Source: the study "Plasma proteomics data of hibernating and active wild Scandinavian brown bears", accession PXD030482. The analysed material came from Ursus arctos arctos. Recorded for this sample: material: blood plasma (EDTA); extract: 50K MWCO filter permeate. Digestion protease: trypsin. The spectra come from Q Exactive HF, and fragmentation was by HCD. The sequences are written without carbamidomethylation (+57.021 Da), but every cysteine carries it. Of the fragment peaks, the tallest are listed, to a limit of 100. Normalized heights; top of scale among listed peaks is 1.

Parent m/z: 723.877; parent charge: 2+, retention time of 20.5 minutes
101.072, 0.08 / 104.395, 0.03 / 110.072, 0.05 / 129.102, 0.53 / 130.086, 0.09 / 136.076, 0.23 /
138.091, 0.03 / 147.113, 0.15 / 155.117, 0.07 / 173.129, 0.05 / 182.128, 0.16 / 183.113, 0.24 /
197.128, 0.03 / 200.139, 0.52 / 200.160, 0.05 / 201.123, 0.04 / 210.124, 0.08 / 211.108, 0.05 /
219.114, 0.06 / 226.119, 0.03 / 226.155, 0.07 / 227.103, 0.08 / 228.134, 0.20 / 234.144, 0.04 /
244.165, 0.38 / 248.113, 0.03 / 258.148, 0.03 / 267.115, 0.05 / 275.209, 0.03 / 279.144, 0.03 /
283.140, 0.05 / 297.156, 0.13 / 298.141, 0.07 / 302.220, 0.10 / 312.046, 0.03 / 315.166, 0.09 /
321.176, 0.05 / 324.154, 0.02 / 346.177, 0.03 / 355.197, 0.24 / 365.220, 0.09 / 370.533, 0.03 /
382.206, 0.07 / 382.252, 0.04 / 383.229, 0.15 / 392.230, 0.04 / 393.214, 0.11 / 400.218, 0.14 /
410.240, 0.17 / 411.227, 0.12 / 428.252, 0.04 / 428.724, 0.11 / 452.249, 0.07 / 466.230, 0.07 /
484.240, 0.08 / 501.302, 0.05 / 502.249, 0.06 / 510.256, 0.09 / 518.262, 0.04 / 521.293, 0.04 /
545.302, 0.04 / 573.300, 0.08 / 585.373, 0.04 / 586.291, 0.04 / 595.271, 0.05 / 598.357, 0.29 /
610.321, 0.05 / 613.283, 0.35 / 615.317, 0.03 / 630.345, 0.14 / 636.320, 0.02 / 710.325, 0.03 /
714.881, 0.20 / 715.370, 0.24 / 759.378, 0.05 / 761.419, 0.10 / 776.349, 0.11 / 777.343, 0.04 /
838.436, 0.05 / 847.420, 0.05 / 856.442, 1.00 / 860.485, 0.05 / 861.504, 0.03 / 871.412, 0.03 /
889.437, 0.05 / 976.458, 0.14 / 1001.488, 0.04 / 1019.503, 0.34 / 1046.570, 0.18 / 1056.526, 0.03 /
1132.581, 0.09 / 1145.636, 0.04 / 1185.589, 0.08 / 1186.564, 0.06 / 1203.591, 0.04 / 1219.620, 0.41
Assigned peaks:
* 856.44 = y7
* 129.10 = y1-H2O
* 200.14 = a2
* 1219.62 = y10
* 244.17 = y2
* 613.28 = int. PEKEE
* 1019.50 = y8
* 183.11 = int. SL-H2O
* 355.20 = y3-H2O
* 715.37 = parent-NH3 2+
* 136.08 = Y immonium
* 228.13 = b2
* 410.24 = b4-H2O
* 147.11 = y1
* 630.35 = y5
* 297.16 = b3-H2O
* 411.23 = b4-NH3
* 428.72 = y7 2+
* 315.17 = b3
* 1132.58 = y9
* 130.09 = y1-NH3
* 510.26 = y8 2+
* 484.24 = y4-H2O
* 1185.59 = b10-H2O
* 210.12 = b2-H2O
* 227.10 = int. PE
* 101.07 = a1
* 573.30 = b5-H2O
* 298.14 = b3-NH3
* 226.16 = y2-H2O
* 1186.56 = b10-NH3
* 502.25 = y4
* 211.11 = b2-NH3
* 838.44 = y7-H2O
* 173.13 = int. SL-CO
* 1001.49 = y8-H2O
* 428.25 = b4
* 1203.59 = b10
* 518.26 = int. YPEK
* 201.12 = int. SL
* 1056.53 = b9-H2O
Match: QVSLYPEKEEPK
Confidence in the match: 99%
Lower-ranked matches: none
Backbone bonds with an ion: 8 of 11
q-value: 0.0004
Observed mass: 1445.739 Da